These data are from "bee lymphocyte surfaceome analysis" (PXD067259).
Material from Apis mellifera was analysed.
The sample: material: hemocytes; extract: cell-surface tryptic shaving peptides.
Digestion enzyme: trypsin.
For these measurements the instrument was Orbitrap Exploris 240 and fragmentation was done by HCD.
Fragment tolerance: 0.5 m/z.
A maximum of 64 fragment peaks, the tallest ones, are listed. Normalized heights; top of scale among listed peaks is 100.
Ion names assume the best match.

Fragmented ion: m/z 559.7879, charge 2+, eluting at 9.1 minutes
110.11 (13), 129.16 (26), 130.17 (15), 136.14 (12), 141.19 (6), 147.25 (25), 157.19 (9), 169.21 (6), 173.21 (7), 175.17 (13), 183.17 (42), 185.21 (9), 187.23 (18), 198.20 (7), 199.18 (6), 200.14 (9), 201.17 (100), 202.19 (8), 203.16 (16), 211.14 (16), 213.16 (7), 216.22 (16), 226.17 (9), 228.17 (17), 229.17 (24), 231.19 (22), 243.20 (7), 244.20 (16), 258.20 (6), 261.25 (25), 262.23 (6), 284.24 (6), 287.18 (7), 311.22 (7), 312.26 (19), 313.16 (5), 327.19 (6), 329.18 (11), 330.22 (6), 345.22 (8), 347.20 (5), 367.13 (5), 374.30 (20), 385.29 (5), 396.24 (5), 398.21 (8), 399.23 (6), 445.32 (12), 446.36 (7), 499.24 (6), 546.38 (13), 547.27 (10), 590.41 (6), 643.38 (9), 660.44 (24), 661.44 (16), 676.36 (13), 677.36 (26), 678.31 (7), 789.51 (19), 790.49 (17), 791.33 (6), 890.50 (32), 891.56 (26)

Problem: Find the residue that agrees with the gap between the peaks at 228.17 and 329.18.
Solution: Gap of 101.01 observed, consistent with residue mass 101.05 for threonine (T).

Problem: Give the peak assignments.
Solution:
- 147.25: y1
- 347.20: y3
- 590.41: y5
- 677.36: y6
- 790.49: y7
- 891.56: y8
- 228.17: b2
- 329.18: b3
- 643.38: b6
- 129.16: y1-H2O
- 258.20: y2-H2O
- 211.14: b2-NH3
- 311.22: b3-H2O
- 312.26: b3-NH3
- 200.14: a2
- 678.31: y6+i
- 791.33: y7+i

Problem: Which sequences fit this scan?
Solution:
1) INTISNEAEK 99%

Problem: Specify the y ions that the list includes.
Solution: y1, y3, y5, y6, y7 and y8.

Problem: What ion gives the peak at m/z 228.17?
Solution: m/z 228.17 is identified as b2, representing the first 2 residues (IN), charge 1+.

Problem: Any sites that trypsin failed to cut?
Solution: Count: 0.